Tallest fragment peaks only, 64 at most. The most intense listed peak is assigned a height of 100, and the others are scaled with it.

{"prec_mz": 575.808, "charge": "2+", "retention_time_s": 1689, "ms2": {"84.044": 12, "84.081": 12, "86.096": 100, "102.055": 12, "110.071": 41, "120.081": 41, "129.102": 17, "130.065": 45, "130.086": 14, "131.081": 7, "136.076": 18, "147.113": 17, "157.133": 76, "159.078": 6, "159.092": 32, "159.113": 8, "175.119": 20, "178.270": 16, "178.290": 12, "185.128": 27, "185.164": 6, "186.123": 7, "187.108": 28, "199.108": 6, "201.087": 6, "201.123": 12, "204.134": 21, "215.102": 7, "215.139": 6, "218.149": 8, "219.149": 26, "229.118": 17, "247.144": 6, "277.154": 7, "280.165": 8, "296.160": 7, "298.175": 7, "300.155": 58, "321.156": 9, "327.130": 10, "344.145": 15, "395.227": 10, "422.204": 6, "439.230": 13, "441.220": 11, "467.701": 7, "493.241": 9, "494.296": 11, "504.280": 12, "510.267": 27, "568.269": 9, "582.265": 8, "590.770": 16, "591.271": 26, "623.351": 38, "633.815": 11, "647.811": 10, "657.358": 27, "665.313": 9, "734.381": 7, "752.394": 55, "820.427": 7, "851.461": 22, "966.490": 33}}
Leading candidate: ALDVEIATYR (very high)
PTMs: none
Chemical formula: C51H83N13O17
Monoisotopic mass: 1149.6030 Da
Intensity explained: 52%
Cleavages seen: 7 of 9
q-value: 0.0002
Specificity: one end was not made by the enzyme
Order not fixed by the main ion series: A1-L2, T8-Y9
Annotated peaks:
175.119 → y(1)
439.230 → y(3)
510.267 → y(4)
623.351 → y(5)
752.394 → y(6)
851.461 → y(7)
966.490 → y(8)
185.128 → b(2)
300.155 → b(3)
321.156 → y(2)-17
422.204 → y(3)-17
493.241 → y(4)-17
734.381 → y(6)-18
157.133 → a(2)
187.108 → internal DV-28
201.123 → internal LD-28
215.102 → internal DV
229.118 → internal LD
344.145 → internal DVE
84.044 → E-18 immonium
86.096 → L/I immonium
102.055 → E immonium
136.076 → Y immonium

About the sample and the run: The sample was taken from Homo sapiens. The digestion used trypsin. The spectra come from Thermo Orbitrap Fusion Lumos Tribrid, and fragmentation was by HCD.